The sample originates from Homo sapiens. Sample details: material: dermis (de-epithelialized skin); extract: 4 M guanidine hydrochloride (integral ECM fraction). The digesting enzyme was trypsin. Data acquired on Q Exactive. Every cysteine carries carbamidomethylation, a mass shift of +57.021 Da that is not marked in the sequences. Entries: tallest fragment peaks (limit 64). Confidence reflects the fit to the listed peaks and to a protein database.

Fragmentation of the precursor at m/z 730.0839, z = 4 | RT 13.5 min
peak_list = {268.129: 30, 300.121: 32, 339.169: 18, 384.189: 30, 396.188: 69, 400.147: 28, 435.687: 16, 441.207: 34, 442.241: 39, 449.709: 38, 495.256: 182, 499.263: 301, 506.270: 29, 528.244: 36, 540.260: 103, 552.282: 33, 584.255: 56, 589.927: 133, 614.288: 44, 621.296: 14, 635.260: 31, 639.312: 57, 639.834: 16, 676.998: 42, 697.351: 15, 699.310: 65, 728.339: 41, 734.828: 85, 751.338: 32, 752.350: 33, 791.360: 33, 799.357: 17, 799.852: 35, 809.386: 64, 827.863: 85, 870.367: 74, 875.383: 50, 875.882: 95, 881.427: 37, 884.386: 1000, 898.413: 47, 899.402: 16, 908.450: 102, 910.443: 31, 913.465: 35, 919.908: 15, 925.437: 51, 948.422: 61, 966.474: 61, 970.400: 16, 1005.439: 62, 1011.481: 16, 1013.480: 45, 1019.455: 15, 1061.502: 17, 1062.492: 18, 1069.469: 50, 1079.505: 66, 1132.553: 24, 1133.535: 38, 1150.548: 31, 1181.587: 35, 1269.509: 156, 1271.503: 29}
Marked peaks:
442.241: y4
499.263: y5 +G
614.288: y6 +D
728.339: y7 +N
898.413: y9 +P(ox)G
449.709: y9^2
1069.469: y11 +GN
699.310: y14^2 +GRD
734.828: y15^2 +A
799.357: y16^2 +E
827.863: y17^2 +G
884.386: y18^2 +P(ox)
589.927: y18^3
919.908: y19^2 +A
948.422: y20^2 +G
1005.439: y21^2 +N
268.129: b3 +GPP(ox)
396.188: b5 +GA
495.256: b6 +V
552.282: b7 +G
639.312: b8 +S
752.350: b9 +P(ox)
809.386: b10 +G
908.450: b11 +V
1079.505: b13 +NG
1150.548: b14 +A
875.383: y18-H2O^2
875.882: y18-NH3^2
621.296: b8-H2O
791.360: b10-H2O
1061.502: b13-H2O
1062.492: b13-NH3
1132.553: b14-H2O
1133.535: b14-NH3
300.121: internal P(ox)GE
339.169: internal PP(ox)GA
384.189: internal P(ox)GVN
400.147: internal DGNP(ox)
441.207: internal P(ox)GVNG
Call: GPP(ox)GAVGSP(ox)GVNGAP(ox)GEAGRDGNP(ox)GNDGPP(ox)GR, 0.65
Neutral mass: 2916.306 Da